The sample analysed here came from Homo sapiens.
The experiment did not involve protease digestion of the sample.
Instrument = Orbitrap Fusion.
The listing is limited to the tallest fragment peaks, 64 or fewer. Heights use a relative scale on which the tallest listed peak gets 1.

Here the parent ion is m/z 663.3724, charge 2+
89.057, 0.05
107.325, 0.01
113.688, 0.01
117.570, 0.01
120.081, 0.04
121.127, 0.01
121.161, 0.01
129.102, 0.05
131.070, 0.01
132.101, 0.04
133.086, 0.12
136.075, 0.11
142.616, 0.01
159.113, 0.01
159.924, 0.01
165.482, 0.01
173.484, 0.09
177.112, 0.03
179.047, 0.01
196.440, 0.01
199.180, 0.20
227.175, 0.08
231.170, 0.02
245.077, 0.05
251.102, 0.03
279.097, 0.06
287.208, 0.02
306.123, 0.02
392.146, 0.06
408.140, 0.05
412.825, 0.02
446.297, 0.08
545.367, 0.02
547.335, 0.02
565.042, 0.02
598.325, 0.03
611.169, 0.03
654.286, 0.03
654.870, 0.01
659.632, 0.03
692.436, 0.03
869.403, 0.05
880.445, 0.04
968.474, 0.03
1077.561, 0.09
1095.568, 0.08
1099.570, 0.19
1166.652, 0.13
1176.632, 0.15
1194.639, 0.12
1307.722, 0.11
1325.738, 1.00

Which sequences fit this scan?
LLYDEFVKSVL [99%]

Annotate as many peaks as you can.
  120.081 F immonium
  132.101 y1
  136.075 Y immonium
  199.180 a2
  227.175 b2
  231.170 y2
  392.146 int(DEF)
  408.140 int(YDE)
  446.297 y4
  545.367 y5
  692.436 y6
  880.445 b7
  1077.561 b9-H2O
  1095.568 b9
  1099.570 y9
  1166.652 a10
  1176.632 b10-H2O
  1194.639 b10
  1325.738 parent

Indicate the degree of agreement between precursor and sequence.
The expected m/z is 663.3712, making the error +1.8 ppm.

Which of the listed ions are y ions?
y1, y2, y4, y5, y6 and y9.